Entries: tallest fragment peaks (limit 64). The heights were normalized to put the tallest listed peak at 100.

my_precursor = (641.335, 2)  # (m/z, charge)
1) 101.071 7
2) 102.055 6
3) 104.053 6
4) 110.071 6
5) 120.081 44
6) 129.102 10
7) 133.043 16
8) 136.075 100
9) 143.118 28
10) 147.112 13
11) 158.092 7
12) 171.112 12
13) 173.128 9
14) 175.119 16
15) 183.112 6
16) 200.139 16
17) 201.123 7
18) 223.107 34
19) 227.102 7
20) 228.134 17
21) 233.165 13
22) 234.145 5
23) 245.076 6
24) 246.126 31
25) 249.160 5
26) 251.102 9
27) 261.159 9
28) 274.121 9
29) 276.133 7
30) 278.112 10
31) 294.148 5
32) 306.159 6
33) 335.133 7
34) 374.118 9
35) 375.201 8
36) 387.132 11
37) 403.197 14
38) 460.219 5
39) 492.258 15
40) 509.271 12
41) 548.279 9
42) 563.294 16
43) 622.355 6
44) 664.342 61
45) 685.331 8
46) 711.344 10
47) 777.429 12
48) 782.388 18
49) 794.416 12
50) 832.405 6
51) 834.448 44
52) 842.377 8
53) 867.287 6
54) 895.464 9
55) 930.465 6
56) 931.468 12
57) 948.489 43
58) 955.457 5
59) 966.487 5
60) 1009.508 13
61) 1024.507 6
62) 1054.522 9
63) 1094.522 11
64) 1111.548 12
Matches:
1. GLYNGLTASVMR [0.99]
Modified residues: none
Molecular formula: C55H92N16O17S
Monoisotopic mass: 1280.6547 Da
Intensity explained: 46%
Backbone bonds with an ion: 9 of 11
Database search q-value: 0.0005
Marked peaks:
m/z 104.053: M immonium
m/z 136.075: Y immonium
m/z 143.118: a2
m/z 158.092: y1-NH3
m/z 171.112: b2
m/z 175.119: y1
m/z 278.112: int. YN
m/z 306.159: y2
m/z 335.133: int. YNG
m/z 492.258: y4
m/z 563.294: y5
m/z 664.342: y6
m/z 777.429: y7
m/z 834.448: y8
m/z 931.468: y9-NH3
m/z 948.489: y9
m/z 1094.522: y10-NH3
m/z 1111.548: y10

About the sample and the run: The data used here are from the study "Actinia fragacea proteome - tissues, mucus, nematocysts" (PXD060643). The biological material was derived from Actinia fragacea. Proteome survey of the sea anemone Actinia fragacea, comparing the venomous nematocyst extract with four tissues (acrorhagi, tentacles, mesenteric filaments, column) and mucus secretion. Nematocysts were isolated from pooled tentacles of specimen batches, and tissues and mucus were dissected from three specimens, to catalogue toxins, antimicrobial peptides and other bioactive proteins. The sample: material: nematocysts; extract: SDT buffer protein extract, trypsin digest. The sample was digested using trypsin. These spectra were measured on Q Exactive HF.